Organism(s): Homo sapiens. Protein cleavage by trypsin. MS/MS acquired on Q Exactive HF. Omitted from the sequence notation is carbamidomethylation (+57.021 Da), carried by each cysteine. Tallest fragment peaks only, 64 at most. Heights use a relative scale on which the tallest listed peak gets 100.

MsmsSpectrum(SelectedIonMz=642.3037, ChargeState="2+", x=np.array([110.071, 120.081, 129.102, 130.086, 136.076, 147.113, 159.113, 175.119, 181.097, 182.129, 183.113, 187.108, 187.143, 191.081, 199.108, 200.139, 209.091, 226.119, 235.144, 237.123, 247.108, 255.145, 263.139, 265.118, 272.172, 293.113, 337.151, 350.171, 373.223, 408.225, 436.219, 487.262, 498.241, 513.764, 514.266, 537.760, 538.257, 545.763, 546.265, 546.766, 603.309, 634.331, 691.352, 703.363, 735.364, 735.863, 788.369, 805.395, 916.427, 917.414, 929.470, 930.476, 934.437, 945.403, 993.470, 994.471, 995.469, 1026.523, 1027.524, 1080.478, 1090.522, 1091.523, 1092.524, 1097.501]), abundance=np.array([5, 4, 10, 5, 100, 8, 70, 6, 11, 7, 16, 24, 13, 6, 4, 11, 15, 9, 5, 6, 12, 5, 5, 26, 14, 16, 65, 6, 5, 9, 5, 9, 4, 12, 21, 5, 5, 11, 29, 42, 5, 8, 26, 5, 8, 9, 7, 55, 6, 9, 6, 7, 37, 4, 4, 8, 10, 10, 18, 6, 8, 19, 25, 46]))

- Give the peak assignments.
  175.119,y1 +R
272.172,y2 +P
373.223,y3 +T
487.262,y4 +N
634.331,y5 +F
691.352,y6 +G
805.395,y7 +N
934.437,y8 +E
1097.501,y9 +Y
187.108,b2 +SV
350.171,b3 +Y
255.145,y2-17
788.369,y7-17
916.427,y8-18
917.414,y8-17
1080.478,y9-17
159.113,a2
181.097,internal-TP-18
199.108,internal-TP
235.144,internal-VY-28
263.139,internal-VY
265.118,internal-YE-28
293.113,internal-YE
120.081,imm. F
136.076,imm. Y

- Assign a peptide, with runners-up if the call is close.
  SVYENGFNTPR - firm

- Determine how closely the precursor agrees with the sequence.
  theoretical_mz=642.3044; error=-1.1 ppm.

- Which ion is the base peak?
  The annotation at m/z 136.076 is imm. Y, which stands for the immonium ion of tyrosine.